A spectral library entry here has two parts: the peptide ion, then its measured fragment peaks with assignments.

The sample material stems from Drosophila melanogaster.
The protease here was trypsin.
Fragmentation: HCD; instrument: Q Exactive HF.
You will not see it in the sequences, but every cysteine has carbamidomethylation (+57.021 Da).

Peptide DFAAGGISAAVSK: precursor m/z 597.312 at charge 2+
86.10 9 imm L/I
110.07 3
112.09 6
115.09 11
120.08 6 imm F
129.10 5 y1-H2O
140.08 4
141.10 3
143.08 3
149.08 12
149.10 9
149.33 4
149.35 3
157.11 3
158.09 6
169.10 7
173.13 3
175.12 14
183.11 6
201.12 3
212.14 22
221.13 9
226.12 32
230.15 3
233.81 2
234.15 3 y2
235.11 38 a2
249.12 3
255.14 100
263.10 27 b2
270.11 10
272.17 43
283.11 3
285.16 3
297.19 55
302.77 2
323.17 2
325.15 2
325.19 53
334.14 14 b3
341.18 2
354.21 3
369.18 3
371.24 2
394.25 7
411.23 3
422.24 10 y10-NH3²⁺
428.26 10
457.24 3
499.30 3
551.33 3
562.32 9 y6
578.34 32
579.33 36
664.40 6
675.36 2
676.37 3
732.42 3 y8
789.44 15 y9
822.42 3
823.43 8
860.48 9 y10
931.52 8 y11
1094.56 3
Confidence: almost certain, 98%

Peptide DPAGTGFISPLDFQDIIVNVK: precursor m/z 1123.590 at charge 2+
185.09 7 a2
201.12 12 IS internal
213.09 15 b2
214.12 6 VN internal
226.12 12 PAG internal
244.09 7 QD internal
245.08 8
246.18 7 y2
266.11 11 b3-H2O
274.40 11
284.12 21 b3
302.75 11
302.79 6
326.17 8 PLD internal
327.17 15 PAGT internal
335.17 8
341.14 21 b4
343.20 6 y3-NH3
360.22 27 y3
442.19 28 b5
459.29 34 y4
481.21 24 b6-H2O
499.21 32 b6
531.26 6 PAGTGF internal
572.38 31 y5
600.28 5
601.29 7
610.27 7
618.29 21 a7
619.28 6
628.27 29 b7-H2O
646.28 82 b7
685.46 17 y6
716.32 25 PLDFQD internal
731.37 8 a8
741.36 14 b8-H2O
759.37 52 b8
800.49 7 y7
803.35 13
828.39 23 b9-H2O
846.39 22 b9
879.49 6
889.43 7
916.44 19
942.49 16
1029.52 18
1031.51 6
1041.54 8
1075.61 25 y9
1127.02 14
1190.64 8 y10
1229.65 22
1254.64 13
1341.68 6
1400.78 80 y12
1402.75 12
1470.79 7 y13-NH3
1487.81 100 y13
1489.77 20
1600.91 36 y14
1602.78 6
1747.94 6 y15
1804.96 16 y16
1963.02 6 y18
Confidence: almost certain, 99%

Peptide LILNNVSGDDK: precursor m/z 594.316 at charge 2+
84.05 4
84.08 7 imm K-NH3
86.10 100 imm L/I
110.07 39
120.08 11
129.10 10 y1-H2O
130.09 5 y1-NH3
136.08 5
147.11 8 y1
159.09 6
169.13 7
170.12 17
175.12 18
183.11 4
186.12 4
188.13 2
199.18 82 a2
199.20 2
218.59 16
218.62 10
227.18 35 b2
228.13 8 LN internal
229.09 6 NN internal
244.13 2 y2-H2O
255.15 6
262.14 12 y2
272.13 5
272.18 11
277.09 2
285.01 7
294.15 5
328.16 2 NNV internal
342.17 7
355.07 10
356.07 10
357.07 4
395.17 8
434.19 9 y4
441.25 2 LNNV internal
464.22 2
480.26 4
508.25 2
512.22 7
520.29 6
521.22 31 y5
531.92 10
532.26 11
532.59 4
571.30 2
584.34 7
620.29 11 y6
625.31 5
655.31 4
680.38 6
684.38 6
717.32 4
728.85 13
734.33 15 y7
793.45 4 b8-H2O
831.35 6 y8-NH3
848.38 22 y8
944.43 6 y9-NH3
961.46 48 y9
1048.62 4
Confidence: almost certain, 99%

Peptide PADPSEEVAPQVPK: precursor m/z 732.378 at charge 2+
102.06 8 imm E
110.07 32
120.08 18
126.20 8
129.10 37 y1-H2O
130.09 18 y1-NH3
136.08 10
141.10 32 a2
147.11 47 y1
169.10 31 b2
171.11 9
173.09 18
173.13 27
175.12 22
186.12 10
201.09 18
201.12 40
213.09 8
219.32 87
219.35 14
226.12 21
226.15 10 y2-H2O
229.12 10
244.17 70 y2
249.12 8
276.13 49
284.12 100 b3
294.18 20
319.20 18
325.19 21 PQV internal
344.18 45
389.24 20
439.20 28
443.18 11 PSEE internal
457.25 41
459.27 20
549.29 12
568.35 49 y5
613.28 9 PSEEVA internal
620.33 28
639.38 26 y6
671.35 22
691.36 12
722.89 10
738.45 10 y7
746.36 8
814.41 10
825.37 10 b8
856.45 8
863.41 27
867.49 10 y8
896.40 24 b9
903.43 19
920.43 56
937.47 10
974.48 42
976.46 9
1049.47 11
1073.53 9
1083.56 9 y10
1120.50 11
1121.52 17 b11
1180.63 46 y11
1295.63 8 y12
Confidence: highly likely, 90%

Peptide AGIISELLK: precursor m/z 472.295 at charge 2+
69.07 2
70.07 4
72.08 1
86.10 100 imm L/I
101.07 1 a2
126.22 1
129.07 4 b2
129.10 4 y1-H2O
130.09 3 y1-NH3
143.12 6
147.11 8 y1
197.13 1
199.18 8 II-CO internal
214.15 2 a3
217.08 2 SE internal
219.11 11
219.13 7
227.17 1 II internal
242.15 9 b3
260.20 7 y2
312.16 4 ISE-H2O internal
330.17 14 ISE internal
373.28 6 y3
414.74 1
415.25 1
423.80 1
425.24 1
443.25 8 IISE internal
502.32 2 y4
556.33 1
589.36 24 y5
702.44 24 y6
872.54 2 y8
Confidence: almost certain, 99%

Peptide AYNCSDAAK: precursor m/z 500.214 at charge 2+
70.07 4
84.05 1
84.08 10 imm K-NH3
86.10 8
87.06 4 imm N
126.19 1
129.10 12 y1-H2O
130.09 4 y1-NH3
132.08 3
133.04 1 imm C(cam)
136.08 51 imm Y
141.10 3
147.11 15 y1
157.13 4
169.10 2
175.12 4
185.13 13
207.11 48 a2
218.15 6 y2
219.15 18
226.16 15
235.11 6 b2
243.09 5
244.17 100
244.20 1
256.17 5
275.08 3 NC internal
278.11 2 YN internal
289.19 7 y3
315.20 27
327.20 1
353.22 1
354.13 1
386.24 5
404.22 4 y4
434.13 1 CSDA internal
477.14 2
482.18 3
490.22 1
491.25 7 y5
651.28 11 y6
748.30 6 y7-NH3
749.28 1
765.32 19 y7
Confidence: almost certain, 99%